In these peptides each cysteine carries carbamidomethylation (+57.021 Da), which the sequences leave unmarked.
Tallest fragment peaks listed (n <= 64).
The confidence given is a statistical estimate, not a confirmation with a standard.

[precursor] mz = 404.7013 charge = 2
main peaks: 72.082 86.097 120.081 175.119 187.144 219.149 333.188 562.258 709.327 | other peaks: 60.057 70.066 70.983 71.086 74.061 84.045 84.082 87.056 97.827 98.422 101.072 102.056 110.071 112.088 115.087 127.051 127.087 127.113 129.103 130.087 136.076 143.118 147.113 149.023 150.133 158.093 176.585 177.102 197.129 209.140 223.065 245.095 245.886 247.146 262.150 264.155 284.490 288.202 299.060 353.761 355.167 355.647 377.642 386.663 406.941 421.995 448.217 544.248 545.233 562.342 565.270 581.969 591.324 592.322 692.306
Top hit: VFNDASR
Probability correct: 0.99
PTMs: none
Calculated monoisotopic mass: 807.3875 Da
Precursor error: +0.7 ppm
Bond coverage: 6 of 6
Protein match: Glutathione synthetase (gshB, Q9I697)
Residues the ladder does not order: none
Labelled peaks: immonium V (72.08), immonium N (87.06), immonium R-17 (112.09), immonium F (120.08), y1-17 (158.09), y1 (175.12), a2 (219.15), b2 (247.15), y2 (262.15), y3 (333.19), y6^2 (355.17), y4 (448.22), y5-18 (544.25), y5-17 (545.23), y5 (562.26), y6-17 (692.31), y6 (709.33)

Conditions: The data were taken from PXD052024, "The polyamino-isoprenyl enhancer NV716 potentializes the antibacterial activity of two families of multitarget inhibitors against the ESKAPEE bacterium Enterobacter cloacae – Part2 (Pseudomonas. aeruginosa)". Taxon: Pseudomonas aeruginosa BWHPSA046. Peptides were produced with trypsin as the protease. The instrument used was Q Exactive Plus. The software merged each recognised isotope cluster into one peak at charge 1.